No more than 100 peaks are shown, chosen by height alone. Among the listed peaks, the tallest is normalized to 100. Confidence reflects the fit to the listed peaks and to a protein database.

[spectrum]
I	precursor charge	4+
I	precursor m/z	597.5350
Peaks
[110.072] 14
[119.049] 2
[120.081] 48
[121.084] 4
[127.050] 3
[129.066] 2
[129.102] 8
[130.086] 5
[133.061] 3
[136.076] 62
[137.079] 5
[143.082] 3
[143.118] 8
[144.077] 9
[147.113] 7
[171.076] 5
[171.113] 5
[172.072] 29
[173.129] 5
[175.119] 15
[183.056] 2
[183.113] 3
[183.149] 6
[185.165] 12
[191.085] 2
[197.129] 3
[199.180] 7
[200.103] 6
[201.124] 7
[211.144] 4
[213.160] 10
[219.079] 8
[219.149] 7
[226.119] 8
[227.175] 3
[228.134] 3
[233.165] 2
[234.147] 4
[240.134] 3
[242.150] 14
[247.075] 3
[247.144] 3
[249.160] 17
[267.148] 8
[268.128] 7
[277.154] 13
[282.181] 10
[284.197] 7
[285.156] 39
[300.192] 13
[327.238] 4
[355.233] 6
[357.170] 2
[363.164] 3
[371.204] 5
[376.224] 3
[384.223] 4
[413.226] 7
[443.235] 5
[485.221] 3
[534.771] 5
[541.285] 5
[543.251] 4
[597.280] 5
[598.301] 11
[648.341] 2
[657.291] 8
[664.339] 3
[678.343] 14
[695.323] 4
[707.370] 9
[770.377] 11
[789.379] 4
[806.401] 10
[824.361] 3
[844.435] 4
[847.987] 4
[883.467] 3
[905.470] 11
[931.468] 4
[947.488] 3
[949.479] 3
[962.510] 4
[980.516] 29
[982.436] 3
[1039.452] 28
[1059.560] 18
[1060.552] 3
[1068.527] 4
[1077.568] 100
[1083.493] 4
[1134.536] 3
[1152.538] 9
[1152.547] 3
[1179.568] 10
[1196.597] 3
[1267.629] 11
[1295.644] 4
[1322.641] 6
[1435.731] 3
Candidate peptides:
#1 YLVFFDDGYAQYVQHQHTR, 99%
Modifications: none
Molecular formula: C111H151N29O31
Theoretical neutral mass: 2386.1131 Da
Error: -0.9 ppm
Matched intensity: 30%
Backbone bonds with an ion: 11 of 18
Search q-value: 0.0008
Order not fixed by the main ion series: Y1-L2, F4-Y9, H17-T18
Annotation:
- Imm-H, 110.072
- Imm-F, 120.081
- Imm-F 13C, 121.084
- Imm-Y, 136.076
- Imm-Y 13C, 137.079
- y1, 175.119
- a2, 249.160
- b2, 277.154
- internal-YAQ, 363.164
- b3, 376.224
- y3, 413.226
- y8(2+), 534.771
- y4, 541.285
- y5, 678.343
- y6-17, 789.379
- y6, 806.401
- y7, 905.470
- y8, 1068.527
- y9-17, 1179.568
- y9, 1196.597
- y10, 1267.629

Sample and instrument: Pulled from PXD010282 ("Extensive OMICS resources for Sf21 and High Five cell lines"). Species listed for the study: Spodoptera frugiperda and Trichoplusia ni. Sample conditions: strain: Sf21; material: cells; extract: tryptic peptides, high pH reversed-phase prefractionated; method: MaxQuant Andromeda peak list, HCD FTMS. Protease for the digest: trypsin. Processing: isotope clusters collapsed and converted to charge 1; other peaks left as measured.